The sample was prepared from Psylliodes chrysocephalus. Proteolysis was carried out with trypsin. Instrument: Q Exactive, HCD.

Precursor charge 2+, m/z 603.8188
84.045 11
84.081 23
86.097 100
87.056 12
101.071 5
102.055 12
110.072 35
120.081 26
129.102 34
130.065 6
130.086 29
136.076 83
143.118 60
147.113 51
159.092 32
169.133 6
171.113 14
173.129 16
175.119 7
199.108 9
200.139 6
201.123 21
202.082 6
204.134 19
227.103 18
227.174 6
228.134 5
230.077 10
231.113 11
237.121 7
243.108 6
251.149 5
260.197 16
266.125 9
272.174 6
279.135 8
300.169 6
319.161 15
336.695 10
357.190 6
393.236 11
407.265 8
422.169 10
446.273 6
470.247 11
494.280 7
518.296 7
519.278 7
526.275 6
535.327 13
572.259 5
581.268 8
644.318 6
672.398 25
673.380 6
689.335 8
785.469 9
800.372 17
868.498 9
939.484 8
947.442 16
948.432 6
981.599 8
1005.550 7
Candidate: [-17.0265]-QFYLHQFLK, 99%
Modified residues: cyclisation to pyroglutamate on the N-terminus | Formula: C61H83N13O13 | Backbone bonds with an ion: 6 of 8 | Protein's organism: Psylliodes chrysocephalus | Neutral mass: 1205.623 Da | Stretches of unproven order: Q1-Y3
Identified fragments:
mz,ion
84.045,a1
84.081,immonium K-NH3
86.097,immonium L/I
101.071,immonium Q
110.072,immonium H
120.081,immonium F
129.102,y1-H2O
130.086,y1-NH3
136.076,immonium Y
147.113,y1
231.113,a2
251.149,internal LH
260.197,y2
266.125,internal HQ
336.695,y5²⁺
393.236,y6²⁺
407.265,y3
422.169,b3
518.296,y4-NH3
526.275,internal LHQF
535.327,y4
785.469,y6
800.372,b6
947.442,b7